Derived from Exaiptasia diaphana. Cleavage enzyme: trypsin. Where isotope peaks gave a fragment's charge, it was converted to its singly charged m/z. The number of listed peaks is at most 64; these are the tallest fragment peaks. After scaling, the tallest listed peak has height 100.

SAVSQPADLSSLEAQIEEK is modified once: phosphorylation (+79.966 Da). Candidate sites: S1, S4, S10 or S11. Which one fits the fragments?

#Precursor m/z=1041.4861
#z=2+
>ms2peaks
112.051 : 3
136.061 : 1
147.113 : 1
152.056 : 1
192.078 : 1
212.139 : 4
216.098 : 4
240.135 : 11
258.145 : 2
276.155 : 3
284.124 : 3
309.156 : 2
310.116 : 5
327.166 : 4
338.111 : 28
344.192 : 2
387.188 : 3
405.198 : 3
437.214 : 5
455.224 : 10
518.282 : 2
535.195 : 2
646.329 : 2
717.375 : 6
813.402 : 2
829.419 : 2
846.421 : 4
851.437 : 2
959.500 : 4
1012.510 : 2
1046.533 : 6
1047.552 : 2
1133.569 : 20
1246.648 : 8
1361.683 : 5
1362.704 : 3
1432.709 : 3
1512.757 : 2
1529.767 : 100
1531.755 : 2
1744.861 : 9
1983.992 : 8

Placement on S1 fits b3 at 338.111 and y16 at 1744.861; placement on S4 does not. Agreement with b3 at 338.111, y10 at 1133.569 and y14 at 1529.767 is found for S1 but not for S10. On the basis of b3 at 338.111, y10 at 1133.569 and y14 at 1529.767, the site that fits is S1, not S11. The modification is assigned to S1: S[+79.9663]AVSQPADLSSLEAQIEEK.

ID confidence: high
Peaks accounted for:
147.113: y1
216.098: internal-SQ
240.135: b3-H3PO4
258.145: y2-H2O
276.155: y2
284.124: internal-PAD
310.116: a3
327.166: b4-H3PO4
338.111: b3
387.188: y3-H2O
405.198: y3
455.224: b5-H3PO4
518.282: y4
535.195: b5-H2O
717.375: y6
829.419: y15(2+)
846.421: y7
959.500: y8
1046.533: y9
1133.569: y10
1246.648: y11
1361.683: y12
1432.709: y13
1512.757: y14-NH3
1529.767: y14
1744.861: y16